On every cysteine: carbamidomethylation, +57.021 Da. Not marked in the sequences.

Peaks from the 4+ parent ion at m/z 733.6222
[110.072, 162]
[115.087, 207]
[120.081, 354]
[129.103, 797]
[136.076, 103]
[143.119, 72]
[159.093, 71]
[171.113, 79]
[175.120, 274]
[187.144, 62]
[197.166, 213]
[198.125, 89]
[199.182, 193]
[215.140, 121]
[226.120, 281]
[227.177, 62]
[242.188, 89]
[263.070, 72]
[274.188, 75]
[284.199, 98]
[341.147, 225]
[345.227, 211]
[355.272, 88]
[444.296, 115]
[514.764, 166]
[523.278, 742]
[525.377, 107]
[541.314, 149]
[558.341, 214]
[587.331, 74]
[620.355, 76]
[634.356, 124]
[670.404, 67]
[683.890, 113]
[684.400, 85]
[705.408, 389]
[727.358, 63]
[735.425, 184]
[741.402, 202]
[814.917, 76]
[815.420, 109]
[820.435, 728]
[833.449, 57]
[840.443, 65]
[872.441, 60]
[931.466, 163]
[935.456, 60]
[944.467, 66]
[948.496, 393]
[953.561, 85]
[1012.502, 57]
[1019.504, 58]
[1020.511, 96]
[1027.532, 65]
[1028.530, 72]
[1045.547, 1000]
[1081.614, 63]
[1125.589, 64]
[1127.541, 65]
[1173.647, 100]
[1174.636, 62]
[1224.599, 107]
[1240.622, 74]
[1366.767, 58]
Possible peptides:
#1 KIIGIFSGHQWVDM[+15.9949]NGSPQDFNVAVR (prob. 0.99)
Modified residues: oxidation on M14
Error: +3.4 ppm
Explained intensity: 72%
Bonds covered: 18 of 25
Species: Homo sapiens
Order not shown by the fragments: K1-I2, G4-I5, F6-H9, N15-S17
Peak annotations:
- 175.120: y1+
- 274.188: y2+
- 345.227: y3+
- 444.296: y4+
- 558.341: y5+
- 705.408: y6+
- 820.435: y7+
- 948.496: y8+
- 1045.547: y9+
- 523.278: y9++
- 242.188: b2+
- 355.272: b3+
- 525.377: b5+
- 953.561: b9+
- 1081.614: b10+
- 541.314: b10++
- 634.356: b11++
- 1366.767: b12+
- 683.890: b12++
- 741.402: b13++
- 814.917: b14++
- 931.466: y8-NH3+
- 1027.532: y9-H2O+
- 1028.530: y9-NH3+
- 514.764: y9-NH3++
- 935.456: b17-NH3++
- 143.119: internal IG-CO
- 171.113: internal IG
- 198.125: internal PQ-CO
- 199.182: internal II-CO
- 226.120: internal PQ
- 227.177: internal II
- 263.070: internal DM[+15.9949]
- 284.199: internal IIG
- 341.147: internal PQD
- 110.072: Imm-H
- 120.081: Imm-F
- 159.093: Imm-W
- 815.420: b14++ iso1

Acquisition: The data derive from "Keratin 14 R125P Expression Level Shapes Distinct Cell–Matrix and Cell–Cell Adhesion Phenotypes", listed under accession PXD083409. Species of origin: Homo sapiens. Proteolysis: trypsin. Data were collected on Q Exactive HF.